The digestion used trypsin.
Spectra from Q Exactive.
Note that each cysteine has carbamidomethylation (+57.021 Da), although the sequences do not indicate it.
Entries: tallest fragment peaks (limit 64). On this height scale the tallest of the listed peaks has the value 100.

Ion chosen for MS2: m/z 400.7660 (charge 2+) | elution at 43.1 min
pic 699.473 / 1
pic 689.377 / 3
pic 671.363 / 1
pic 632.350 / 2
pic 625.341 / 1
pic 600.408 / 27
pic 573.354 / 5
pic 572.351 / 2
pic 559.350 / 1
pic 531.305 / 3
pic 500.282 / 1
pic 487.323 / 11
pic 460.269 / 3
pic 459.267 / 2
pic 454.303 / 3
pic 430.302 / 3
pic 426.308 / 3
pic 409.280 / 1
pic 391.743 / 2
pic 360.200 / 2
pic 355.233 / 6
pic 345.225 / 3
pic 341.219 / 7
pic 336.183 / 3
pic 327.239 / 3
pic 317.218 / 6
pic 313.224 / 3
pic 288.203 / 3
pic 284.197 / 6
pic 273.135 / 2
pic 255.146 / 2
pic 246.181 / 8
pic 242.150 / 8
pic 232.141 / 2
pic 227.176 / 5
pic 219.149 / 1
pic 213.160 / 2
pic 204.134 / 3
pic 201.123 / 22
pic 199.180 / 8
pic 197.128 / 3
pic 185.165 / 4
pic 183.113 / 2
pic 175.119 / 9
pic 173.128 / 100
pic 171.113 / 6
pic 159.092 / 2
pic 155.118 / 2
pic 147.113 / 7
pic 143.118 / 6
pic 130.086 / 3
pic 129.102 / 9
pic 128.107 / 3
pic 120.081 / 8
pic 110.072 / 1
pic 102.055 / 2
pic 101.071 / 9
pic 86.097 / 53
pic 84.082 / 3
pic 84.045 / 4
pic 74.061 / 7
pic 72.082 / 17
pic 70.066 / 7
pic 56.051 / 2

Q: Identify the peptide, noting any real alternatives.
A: TVIGLAVK
Estimated probability: 99%
Not ruled out: none close

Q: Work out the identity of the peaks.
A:
147.113 y1
246.181 y2
317.218 y3
430.302 y4
487.323 y5
600.408 y6
699.473 y7
201.123 b2
129.102 y1-H2O
130.086 y1-NH3
183.113 b2-H2O
74.061 a1
173.128 a2
185.165 internal-VI-CO
213.160 internal-VI
242.150 internal-GLA
284.197 internal-IGL
341.219 internal-GLAV
355.233 internal-IGLA
72.082 imm V
84.082 imm K-NH3
86.097 imm L/I
Probably mixed in: LGTWLGR, 2+, precursor 401.73. Ions: b2 171.113, y1 175.119, y2 232.141, y3 345.225, y4 531.305, y5 632.350, y6 689.377